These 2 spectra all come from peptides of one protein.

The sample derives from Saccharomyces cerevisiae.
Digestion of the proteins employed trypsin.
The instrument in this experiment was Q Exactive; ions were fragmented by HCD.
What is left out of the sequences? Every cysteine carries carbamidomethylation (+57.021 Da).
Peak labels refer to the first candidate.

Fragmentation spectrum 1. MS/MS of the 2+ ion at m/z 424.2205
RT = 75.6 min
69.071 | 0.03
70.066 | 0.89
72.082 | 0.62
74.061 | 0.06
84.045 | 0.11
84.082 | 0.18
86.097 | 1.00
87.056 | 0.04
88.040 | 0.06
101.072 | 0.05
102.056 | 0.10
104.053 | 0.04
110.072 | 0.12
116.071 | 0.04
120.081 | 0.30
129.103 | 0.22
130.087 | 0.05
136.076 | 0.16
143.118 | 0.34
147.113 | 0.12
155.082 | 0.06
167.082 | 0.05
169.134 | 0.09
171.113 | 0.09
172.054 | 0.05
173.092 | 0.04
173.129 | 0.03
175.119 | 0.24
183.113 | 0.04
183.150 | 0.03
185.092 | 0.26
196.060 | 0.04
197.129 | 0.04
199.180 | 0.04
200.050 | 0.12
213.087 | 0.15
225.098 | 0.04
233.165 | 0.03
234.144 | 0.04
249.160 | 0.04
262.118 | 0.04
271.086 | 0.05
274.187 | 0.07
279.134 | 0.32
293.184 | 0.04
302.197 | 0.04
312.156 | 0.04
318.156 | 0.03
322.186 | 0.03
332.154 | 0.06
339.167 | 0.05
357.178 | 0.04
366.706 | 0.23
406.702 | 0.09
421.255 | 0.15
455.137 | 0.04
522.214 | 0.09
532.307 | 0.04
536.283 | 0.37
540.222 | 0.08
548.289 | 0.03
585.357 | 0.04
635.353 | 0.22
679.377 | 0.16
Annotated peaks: y1 175.119; y2 274.187; y3 421.255; y4 536.283; y5 635.353; y6 2+ 366.706; b2 213.087; b3 312.156; a1 88.040; a2 185.092; internal-PV-CO 169.134; internal-PV 197.129; imm P 70.066; imm V 72.082; imm F 120.081
Peptide candidates:
1. DPVDFVR: confident

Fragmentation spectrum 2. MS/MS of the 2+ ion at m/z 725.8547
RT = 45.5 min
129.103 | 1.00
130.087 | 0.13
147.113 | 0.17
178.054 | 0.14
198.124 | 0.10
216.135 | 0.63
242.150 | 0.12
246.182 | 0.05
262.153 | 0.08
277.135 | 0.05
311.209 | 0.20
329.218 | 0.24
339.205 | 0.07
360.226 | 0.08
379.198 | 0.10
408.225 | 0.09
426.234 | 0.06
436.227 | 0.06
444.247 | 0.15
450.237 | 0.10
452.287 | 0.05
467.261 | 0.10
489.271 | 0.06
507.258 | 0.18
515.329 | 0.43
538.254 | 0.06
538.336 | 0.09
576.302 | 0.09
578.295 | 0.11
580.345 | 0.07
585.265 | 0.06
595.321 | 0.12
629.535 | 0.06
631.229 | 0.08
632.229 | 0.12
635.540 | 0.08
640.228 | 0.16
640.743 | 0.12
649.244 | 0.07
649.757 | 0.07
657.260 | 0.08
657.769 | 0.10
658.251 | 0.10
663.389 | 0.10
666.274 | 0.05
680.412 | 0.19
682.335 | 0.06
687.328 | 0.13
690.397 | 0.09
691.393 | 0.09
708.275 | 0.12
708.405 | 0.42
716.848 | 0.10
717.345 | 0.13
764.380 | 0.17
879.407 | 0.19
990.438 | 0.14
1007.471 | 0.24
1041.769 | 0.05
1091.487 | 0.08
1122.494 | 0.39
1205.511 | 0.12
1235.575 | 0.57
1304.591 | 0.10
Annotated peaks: y1 147.113; y2 246.182; y3 360.226; y4 489.271; y5 576.302; y7 764.380; y8 879.407; y9 1007.471; y10 1122.494; y11 1235.575; y12 2+ 682.335; b2 216.135; b3 329.218; b4 444.247; b6 687.328; b10 1091.487; b12 1304.591; y1-H2O 129.103; y1-NH3 130.087; y9-NH3 990.438; b2-H2O 198.124; b3-H2O 311.209; b4-H2O 426.234; parent-H2O 2+ 716.848; parent-NH3 2+ 717.345
Peptide candidates:
1. SKLDQDSTSENVK: confident

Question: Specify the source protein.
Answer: 26S proteasome regulatory subunit RPN2 (RPN2, P32565).

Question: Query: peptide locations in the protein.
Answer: SKLDQDSTSENVK (172-184), DPVDFVR (647-653).

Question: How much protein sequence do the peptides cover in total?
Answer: 20 of the 945 residues, or 2%.